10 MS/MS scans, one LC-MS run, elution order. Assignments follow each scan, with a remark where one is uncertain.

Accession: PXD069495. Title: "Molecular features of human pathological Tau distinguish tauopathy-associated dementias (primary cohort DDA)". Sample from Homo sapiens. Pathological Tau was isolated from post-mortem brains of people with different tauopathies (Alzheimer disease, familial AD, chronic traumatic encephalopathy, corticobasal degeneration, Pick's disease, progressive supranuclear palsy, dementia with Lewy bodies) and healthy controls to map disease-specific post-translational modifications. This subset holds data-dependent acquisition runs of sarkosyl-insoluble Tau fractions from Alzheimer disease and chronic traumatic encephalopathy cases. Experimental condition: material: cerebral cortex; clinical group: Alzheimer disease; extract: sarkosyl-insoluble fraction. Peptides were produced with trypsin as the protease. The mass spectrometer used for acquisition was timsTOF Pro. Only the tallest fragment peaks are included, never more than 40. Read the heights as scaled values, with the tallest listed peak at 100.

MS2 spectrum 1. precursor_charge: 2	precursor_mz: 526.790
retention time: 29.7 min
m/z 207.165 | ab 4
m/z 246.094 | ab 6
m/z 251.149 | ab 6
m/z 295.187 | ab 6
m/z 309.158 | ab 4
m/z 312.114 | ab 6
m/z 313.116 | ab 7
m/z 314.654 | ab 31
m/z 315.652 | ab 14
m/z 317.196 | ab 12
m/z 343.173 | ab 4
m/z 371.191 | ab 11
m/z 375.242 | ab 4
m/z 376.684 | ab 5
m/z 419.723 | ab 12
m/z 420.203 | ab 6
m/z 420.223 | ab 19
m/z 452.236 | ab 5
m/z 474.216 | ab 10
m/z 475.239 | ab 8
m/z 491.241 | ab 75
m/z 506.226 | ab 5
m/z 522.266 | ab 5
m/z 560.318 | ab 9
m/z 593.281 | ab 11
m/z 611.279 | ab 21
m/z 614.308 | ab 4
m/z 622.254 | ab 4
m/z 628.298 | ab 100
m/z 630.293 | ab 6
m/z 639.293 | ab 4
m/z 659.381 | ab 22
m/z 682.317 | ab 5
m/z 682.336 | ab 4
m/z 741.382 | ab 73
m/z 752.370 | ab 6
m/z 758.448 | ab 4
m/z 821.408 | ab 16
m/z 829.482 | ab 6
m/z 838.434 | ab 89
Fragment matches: 317.196 = y3 +AAR, 491.241 = y4 +C(pam), 628.298 = y5 +H, 314.654 = y5^2+, 741.382 = y6 +L, 371.191 = y6^2+, 838.434 = y7 +P, 419.723 = y7^2+, 474.216 = y4-NH3, 611.279 = y5-NH3, 821.408 = y7-NH3, 251.149 = int(LH), 312.114 = int(HC(pam))
Proposed peptide: LTPLHC(pam)AAR
Chance of being right: 0.99
Molecular formula: C45H77N15O12S
Cleavages seen: 5 of 8
Neutral mass: 1051.565 Da

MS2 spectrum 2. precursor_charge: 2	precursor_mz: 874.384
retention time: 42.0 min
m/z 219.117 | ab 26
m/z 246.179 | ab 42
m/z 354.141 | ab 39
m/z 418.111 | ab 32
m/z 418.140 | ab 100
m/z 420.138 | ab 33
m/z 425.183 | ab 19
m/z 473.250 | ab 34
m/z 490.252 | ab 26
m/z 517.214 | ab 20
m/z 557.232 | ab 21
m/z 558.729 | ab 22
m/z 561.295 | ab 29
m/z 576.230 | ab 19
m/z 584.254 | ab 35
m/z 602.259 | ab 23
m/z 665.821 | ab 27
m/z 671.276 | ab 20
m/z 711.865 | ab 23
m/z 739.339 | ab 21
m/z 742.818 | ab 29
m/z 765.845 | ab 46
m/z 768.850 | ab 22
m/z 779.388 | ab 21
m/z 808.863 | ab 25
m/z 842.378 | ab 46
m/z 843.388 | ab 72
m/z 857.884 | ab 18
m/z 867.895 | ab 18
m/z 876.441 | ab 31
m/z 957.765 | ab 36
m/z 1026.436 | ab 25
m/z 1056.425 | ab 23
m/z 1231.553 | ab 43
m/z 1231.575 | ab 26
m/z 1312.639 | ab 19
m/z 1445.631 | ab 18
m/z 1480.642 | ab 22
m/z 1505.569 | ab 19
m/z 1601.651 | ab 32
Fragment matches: 246.179 = y2 +VK, 490.252 = y4 +ED, 561.295 = y5 +A, 779.388 = y7 +FA, 1231.553 = y11, 665.821 = y12^2+ +V, 739.339 = y13^2+ +M(ox), 418.140 = b4, 517.214 = b5 +V, 558.729 = b10^2+, 1601.651 = b15, 1312.639 = y12-H2O, 765.845 = y14-H2O^2+, 354.141 = b4-CH4SO
Proposed peptide: (fo)-GNAM(ox)VEEGHFAAEDVK
Chance of being right: 0.85
Runners-up: another sequence or form (confidence 0.15)
Molecular formula: C73H110N20O28S
Cleavages seen: 9 of 15
Neutral mass: 1746.753 Da

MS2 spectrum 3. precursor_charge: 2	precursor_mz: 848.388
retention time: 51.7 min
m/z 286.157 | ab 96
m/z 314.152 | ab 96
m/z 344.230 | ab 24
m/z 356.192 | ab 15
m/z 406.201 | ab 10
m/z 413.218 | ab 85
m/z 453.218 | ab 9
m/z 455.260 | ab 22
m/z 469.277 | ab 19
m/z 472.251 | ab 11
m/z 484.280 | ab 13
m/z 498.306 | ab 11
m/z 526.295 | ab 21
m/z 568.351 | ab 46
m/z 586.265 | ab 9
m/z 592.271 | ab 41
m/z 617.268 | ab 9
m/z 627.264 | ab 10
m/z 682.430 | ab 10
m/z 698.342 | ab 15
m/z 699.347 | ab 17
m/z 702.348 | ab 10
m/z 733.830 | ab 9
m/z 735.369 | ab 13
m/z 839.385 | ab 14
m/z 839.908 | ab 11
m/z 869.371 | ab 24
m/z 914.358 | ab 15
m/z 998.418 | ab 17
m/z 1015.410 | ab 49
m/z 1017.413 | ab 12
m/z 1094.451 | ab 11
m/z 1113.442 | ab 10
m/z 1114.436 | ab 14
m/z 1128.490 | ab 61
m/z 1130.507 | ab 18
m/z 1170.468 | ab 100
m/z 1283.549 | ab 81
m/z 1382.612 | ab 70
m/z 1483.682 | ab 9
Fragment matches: 406.201 = y4, 592.271 = y6 +GE, 869.371 = y8 +NY, 998.418 = y9 +E, 1113.442 = y10 +D, 1170.468 = y11 +G, 1283.549 = y12 +I, 1382.612 = y13 +V, 314.152 = b2 +(fo)-WV, 413.218 = b3 +V, 526.295 = b4 +I, 698.342 = b6 +GD, 286.157 = a2, 498.306 = a4, 839.385 = p-H2O^2+
Proposed peptide: (fo)-WVVIGDENYGEGSSR
Chance of being right: 0.90
Molecular formula: C73H106N20O27
Cleavages seen: 8 of 14
Neutral mass: 1694.761 Da

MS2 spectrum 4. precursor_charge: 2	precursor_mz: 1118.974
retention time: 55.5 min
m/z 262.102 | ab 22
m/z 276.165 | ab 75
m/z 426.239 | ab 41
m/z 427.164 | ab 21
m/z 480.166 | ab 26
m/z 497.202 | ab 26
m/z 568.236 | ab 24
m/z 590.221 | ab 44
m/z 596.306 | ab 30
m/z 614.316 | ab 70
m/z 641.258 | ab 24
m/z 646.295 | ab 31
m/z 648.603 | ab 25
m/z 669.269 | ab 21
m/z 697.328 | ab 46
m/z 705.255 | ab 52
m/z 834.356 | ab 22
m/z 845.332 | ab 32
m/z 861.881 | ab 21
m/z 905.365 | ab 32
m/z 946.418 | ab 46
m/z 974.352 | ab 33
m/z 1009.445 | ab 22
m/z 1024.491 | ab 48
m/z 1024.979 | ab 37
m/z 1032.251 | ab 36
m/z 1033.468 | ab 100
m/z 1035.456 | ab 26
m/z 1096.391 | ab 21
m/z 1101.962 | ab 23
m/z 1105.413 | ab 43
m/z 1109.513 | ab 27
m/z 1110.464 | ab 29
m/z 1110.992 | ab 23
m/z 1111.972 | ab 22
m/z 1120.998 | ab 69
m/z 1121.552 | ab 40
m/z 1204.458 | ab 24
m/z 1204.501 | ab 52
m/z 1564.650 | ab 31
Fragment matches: 276.165 = y2 +TR, 427.164 = y3 +C(triox), 590.221 = y4 +Y, 705.255 = y5 +D, 946.418 = y7 +LK, 1033.468 = y8 +S, 1564.650 = y13, 861.881 = y15^2+ +AS, 845.332 = b8, 1105.413 = b10 +EM, 1204.501 = b11 +V, 497.202 = b4-H2O, 568.236 = b5-H2O, 1110.464 = p-NH3^2+
Proposed peptide: YYTSASGDEMVSLKDYC(triox)TR
Chance of being right: 0.90
Molecular formula: C93H141N23O37S2
Cleavages seen: 10 of 18
Neutral mass: 2235.933 Da

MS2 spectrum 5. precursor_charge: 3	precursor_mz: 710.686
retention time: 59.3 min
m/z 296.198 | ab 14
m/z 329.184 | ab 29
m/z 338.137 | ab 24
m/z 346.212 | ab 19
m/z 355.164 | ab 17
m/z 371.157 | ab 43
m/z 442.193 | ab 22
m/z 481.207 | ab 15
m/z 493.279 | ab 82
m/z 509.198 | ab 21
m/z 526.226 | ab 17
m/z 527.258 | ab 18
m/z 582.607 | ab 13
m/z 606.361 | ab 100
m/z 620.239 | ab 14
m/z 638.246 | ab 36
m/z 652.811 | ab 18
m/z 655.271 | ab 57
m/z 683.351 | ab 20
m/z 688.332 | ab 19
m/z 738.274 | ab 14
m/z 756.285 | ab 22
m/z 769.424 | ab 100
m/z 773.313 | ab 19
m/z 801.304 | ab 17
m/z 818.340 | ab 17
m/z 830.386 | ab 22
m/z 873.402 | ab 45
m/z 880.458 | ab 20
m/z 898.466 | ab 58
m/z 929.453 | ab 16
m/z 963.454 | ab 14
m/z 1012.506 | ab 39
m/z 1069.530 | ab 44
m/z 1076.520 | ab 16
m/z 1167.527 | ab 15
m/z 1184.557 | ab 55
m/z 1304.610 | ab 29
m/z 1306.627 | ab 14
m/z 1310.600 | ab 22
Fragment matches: 527.258 = y4, 683.351 = y6 +GV, 830.386 = y7 +M(ox), 929.453 = y8 +V, 1076.520 = y9 +F, 1304.610 = y11 +PM, 652.811 = y11^2+, 688.332 = y12^2+ +A, 873.402 = y16^2+, 296.198 = b3-H2O
Proposed peptide: IISAPSADAPMFVM(ox)GVNHEK
Chance of being right: 0.90
Molecular formula: C93H148N24O29S2
Cleavages seen: 8 of 19
Neutral mass: 2129.036 Da

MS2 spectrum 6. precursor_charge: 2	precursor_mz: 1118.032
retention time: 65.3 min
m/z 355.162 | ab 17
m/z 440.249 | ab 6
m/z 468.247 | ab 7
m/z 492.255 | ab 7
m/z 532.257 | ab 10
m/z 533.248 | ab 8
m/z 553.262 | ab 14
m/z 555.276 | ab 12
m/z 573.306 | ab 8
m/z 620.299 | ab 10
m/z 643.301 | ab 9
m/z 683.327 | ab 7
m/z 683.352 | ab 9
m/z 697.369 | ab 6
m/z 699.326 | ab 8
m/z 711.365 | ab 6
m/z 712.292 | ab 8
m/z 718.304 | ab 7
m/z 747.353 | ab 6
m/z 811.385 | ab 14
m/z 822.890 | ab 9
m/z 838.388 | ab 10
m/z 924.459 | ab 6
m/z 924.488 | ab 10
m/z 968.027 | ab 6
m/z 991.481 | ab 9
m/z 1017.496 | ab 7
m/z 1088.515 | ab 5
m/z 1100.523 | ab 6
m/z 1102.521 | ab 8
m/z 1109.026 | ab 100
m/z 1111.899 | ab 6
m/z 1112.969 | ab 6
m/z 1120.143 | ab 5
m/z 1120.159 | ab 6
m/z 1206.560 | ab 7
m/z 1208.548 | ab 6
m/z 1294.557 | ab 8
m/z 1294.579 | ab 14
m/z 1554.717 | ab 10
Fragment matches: 355.162 = b4, 468.247 = b5 +L, 555.276 = b6 +S, 683.327 = b7 +Q, 811.385 = b8 +Q, 924.488 = b9 +I, 532.257 = y5-H2O, 533.248 = y5-NH3, 747.353 = y8-H2O, 553.262 = y12-H2O^2+, 1206.560 = y13-H2O, 1294.557 = y14-NH3, 440.249 = a5, 1109.026 = p-H2O^2+
Proposed peptide: PAADLSQQISTAGTEASGTGNMK
Chance of being right: 0.75
Runners-up: another sequence or form (confidence 0.25)
Neutral mass: 2234.049 Da

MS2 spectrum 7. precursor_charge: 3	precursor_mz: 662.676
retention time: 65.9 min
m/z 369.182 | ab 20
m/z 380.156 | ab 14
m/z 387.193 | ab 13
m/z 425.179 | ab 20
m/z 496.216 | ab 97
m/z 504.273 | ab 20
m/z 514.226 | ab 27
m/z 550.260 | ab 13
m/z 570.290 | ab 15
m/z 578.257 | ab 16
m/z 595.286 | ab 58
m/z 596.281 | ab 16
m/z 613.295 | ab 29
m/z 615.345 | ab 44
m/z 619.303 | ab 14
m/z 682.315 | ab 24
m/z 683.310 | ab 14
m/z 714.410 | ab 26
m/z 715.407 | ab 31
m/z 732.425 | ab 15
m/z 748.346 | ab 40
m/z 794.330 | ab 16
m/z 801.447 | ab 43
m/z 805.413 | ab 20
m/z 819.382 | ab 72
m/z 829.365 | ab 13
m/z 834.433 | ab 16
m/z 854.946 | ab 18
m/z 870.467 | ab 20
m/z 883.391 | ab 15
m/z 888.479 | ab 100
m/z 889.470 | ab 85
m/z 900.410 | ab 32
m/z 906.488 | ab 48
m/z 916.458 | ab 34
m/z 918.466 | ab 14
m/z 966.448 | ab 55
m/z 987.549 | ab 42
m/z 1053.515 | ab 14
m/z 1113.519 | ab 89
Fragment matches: none made
Proposed peptide: no confident match
Neutral mass: 1985.006 Da

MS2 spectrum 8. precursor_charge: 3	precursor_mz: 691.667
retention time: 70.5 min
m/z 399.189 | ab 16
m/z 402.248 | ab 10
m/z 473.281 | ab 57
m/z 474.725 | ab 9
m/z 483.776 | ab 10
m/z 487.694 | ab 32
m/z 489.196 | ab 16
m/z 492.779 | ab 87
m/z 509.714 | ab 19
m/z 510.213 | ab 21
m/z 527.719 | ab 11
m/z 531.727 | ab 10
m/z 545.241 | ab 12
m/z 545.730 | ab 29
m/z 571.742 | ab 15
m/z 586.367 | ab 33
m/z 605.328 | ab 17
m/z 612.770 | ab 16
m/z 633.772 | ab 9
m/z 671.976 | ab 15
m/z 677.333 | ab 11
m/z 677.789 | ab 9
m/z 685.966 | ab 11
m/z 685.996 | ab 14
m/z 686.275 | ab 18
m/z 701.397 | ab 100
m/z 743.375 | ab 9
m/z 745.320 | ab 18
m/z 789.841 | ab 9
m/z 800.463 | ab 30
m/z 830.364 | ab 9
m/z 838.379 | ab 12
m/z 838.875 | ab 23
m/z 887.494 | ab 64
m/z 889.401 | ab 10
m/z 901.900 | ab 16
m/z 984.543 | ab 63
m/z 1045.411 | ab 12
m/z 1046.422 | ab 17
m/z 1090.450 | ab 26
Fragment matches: 402.248 = y3 +NIR, 473.281 = y4 +A, 586.367 = y5 +I, 701.397 = y6 +D, 800.463 = y7 +V, 887.494 = y8 +S, 984.543 = y9 +P, 492.779 = y9^2+, 483.776 = y9-H2O^2+, 685.996 = p-NH3^3+, 399.189 = int(PSVD)
Proposed peptide: ILATPPQEDAPSVDIANIR with an iron(III) ion in place of three protons (+52.911 Da); the site is not settled
Chance of being right: 0.40
Runners-up: another sequence or form (confidence 0.60)
Neutral mass: 2071.979 Da

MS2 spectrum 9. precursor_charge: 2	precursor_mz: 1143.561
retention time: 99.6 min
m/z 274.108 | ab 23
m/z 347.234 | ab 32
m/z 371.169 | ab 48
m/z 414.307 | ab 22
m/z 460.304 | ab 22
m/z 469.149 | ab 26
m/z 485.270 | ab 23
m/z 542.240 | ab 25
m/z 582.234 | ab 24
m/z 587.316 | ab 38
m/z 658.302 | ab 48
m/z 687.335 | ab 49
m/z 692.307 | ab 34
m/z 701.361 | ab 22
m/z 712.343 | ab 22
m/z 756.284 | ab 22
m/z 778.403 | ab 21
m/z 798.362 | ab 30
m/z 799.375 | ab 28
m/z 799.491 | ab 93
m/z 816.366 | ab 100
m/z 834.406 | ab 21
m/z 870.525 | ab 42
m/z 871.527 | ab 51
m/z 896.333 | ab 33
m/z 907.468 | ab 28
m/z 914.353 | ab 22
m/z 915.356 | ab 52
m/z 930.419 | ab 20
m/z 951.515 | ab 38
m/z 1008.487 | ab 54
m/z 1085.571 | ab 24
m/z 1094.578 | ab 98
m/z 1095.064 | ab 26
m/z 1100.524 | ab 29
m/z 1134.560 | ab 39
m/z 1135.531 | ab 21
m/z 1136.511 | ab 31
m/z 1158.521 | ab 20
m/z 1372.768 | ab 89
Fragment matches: 347.234 = y3 +LSK, 460.304 = y4 +I, 799.491 = y7 +PEI, 870.525 = y8 +A, 1372.768 = y12, 469.149 = b3 +T(ph)WT, 582.234 = b4 +L, 756.284 = b5 +C(pam), 914.353 = b7 +GT, 951.515 = y17-NH3^2+, 371.169 = b3-H3PO4, 658.302 = b5-H3PO4, 816.366 = b7-H3PO4, 896.333 = b7-H2O, 1094.578 = p-H3PO4^2+, 1134.560 = p-H2O^2+
Proposed peptide: T(ph)WTLC(pam)GTPEYLAPEIILSK
Chance of being right: 0.80
Runners-up: TWT(ph)LC(pam)GTPEYLAPEIILSK (confidence 0.10)
Neutral mass: 2285.107 Da

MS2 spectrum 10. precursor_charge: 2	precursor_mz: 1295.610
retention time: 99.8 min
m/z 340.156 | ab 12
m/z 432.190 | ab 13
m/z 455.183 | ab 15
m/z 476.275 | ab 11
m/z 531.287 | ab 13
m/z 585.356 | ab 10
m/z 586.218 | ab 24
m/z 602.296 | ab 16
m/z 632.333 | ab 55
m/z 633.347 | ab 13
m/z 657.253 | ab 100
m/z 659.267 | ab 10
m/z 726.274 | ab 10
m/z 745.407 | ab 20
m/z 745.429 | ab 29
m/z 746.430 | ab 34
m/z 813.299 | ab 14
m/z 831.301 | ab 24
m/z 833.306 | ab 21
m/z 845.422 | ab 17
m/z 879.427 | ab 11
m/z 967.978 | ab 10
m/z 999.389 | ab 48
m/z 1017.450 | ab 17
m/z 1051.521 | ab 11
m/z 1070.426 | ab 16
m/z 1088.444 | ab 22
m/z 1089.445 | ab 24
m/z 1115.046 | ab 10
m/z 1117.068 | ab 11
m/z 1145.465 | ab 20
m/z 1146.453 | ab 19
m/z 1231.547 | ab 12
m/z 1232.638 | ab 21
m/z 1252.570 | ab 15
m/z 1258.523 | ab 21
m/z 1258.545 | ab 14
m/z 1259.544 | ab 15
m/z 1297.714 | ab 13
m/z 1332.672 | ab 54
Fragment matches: 531.287 = y4, 632.333 = y5 +T, 745.429 = y6 +L, 1332.672 = y12, 340.156 = b3 +LN(-nh3)E, 455.183 = b4 +D, 586.218 = b5 +M, 657.253 = b6 +A, 831.301 = b7 +C(pam), 1088.444 = b10 +SVA, 1145.465 = b11 +G, 1258.545 = b12 +I, 813.299 = b7-H2O, 999.389 = b9-H2O, 1070.426 = b10-H2O, 432.190 = int(AC(pam)SV), 1089.445 = b10 M+1, 1259.544 = b12 M+1
Proposed peptide: LN(-nh3)EDMAC(pam)SVAGITSDANVLTNELR
Chance of being right: 0.40
Runners-up: another sequence or form (confidence 0.60)
Neutral mass: 2589.205 Da